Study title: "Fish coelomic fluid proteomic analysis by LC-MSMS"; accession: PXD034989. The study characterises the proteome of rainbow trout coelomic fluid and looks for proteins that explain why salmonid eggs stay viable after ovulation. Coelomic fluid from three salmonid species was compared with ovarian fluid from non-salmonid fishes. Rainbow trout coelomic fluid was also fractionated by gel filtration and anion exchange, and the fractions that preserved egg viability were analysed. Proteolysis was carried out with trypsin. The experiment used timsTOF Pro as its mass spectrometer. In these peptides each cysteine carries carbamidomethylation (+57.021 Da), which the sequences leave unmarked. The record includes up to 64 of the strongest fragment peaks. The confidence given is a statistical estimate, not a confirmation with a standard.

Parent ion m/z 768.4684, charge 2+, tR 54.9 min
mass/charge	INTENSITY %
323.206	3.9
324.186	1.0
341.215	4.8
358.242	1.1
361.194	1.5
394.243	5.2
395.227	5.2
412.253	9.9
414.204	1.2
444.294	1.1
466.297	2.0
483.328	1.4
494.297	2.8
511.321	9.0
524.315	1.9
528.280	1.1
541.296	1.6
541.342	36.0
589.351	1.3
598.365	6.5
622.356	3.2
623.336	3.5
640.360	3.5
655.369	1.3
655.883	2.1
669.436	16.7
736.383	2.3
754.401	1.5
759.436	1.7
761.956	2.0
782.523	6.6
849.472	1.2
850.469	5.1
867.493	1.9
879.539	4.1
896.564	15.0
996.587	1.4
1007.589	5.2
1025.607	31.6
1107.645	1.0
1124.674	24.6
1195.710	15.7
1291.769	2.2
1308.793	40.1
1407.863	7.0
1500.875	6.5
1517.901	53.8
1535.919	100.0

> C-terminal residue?
Arginine (R).

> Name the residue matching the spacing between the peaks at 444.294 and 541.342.
Peak-to-peak difference 97.048; matches proline (P), residue mass 97.053.

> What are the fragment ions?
{"323.206": "b3-H2O", "324.186": "b3-NH3", "341.215": "b3", "394.243": "b4-H2O", "395.227": "b4-NH3", "412.253": "b4", "444.294": "y4", "483.328": "a5", "494.297": "b5-NH3", "511.321": "b5", "524.315": "y5-NH3", "541.342": "y5", "589.351": "y11-H2O(2+)", "598.365": "y11(2+)", "622.356": "b6-H2O", "623.336": "b6-NH3", "640.360": "b6", "669.436": "y6", "754.401": "b7", "782.523": "y7", "849.472": "b8-H2O", "850.469": "b8-NH3", "867.493": "b8", "879.539": "y8-NH3", "896.564": "y8", "1007.589": "y9-H2O", "1025.607": "y9", "1107.645": "y10-NH3", "1124.674": "y10", "1195.710": "y11", "1291.769": "y12-NH3", "1308.793": "y12", "1407.863": "y13", "1535.919": "p"}

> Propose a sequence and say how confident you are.
QVLAVENLKPGVIR 0.99

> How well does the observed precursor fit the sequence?
The deviation from the calculated m/z of 768.4670 is +1.8 ppm.

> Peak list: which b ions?
b3, b4, b5, b6, b7 and b8.

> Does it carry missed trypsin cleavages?
None present.

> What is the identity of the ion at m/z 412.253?
The peak at m/z 412.253 comes from b4, that is, the first 4 residues (QVLA), charge 1+.